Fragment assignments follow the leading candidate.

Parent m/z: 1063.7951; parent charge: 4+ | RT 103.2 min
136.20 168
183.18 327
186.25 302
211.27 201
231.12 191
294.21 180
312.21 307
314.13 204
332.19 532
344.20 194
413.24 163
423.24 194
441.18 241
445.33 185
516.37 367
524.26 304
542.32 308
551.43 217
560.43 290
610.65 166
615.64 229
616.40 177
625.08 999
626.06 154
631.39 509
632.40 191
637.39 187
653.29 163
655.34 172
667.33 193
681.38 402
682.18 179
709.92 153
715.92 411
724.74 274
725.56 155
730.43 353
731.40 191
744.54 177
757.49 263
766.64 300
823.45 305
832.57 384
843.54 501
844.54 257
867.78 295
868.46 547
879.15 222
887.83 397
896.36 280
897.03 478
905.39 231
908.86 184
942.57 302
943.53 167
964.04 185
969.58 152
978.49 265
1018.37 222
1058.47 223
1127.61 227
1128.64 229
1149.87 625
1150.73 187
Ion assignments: 332.19 y2, 445.33 y3, 516.37 y4, 631.39 y5, 730.43 y6, 843.54 y7, 942.57 y8, 1127.61 y10, 879.15 y17²⁺, 1149.87 y22²⁺, 905.39 b8, 1018.37 b9, 560.43 b10²⁺, 625.08 b11²⁺, 681.38 b12²⁺, 832.57 b15²⁺, 312.21 b3-H2O, 441.18 b4-H2O, 136.20 imm. Y, 632.40 y5 13C, 731.40 y6 13C, 844.54 y7 13C, 943.53 y8 13C
Suggested sequence: ISEETHHALTELSTNAGYPITETLSGSGDLGQVLVDAIK[Carbamidomethyl]K (35%)
Observed mass: 4251.151 Da

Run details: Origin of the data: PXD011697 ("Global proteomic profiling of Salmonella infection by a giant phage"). Sample details: organism: Salmonella enterica serovar Typhimurium; material: cells; medium: M9CA medium with glucose. The peptides come from proteins digested with trypsin. Acquisition instrument: Orbitrap Fusion Lumos. Fragment masses are of low resolution, good to about 0.5 m/z.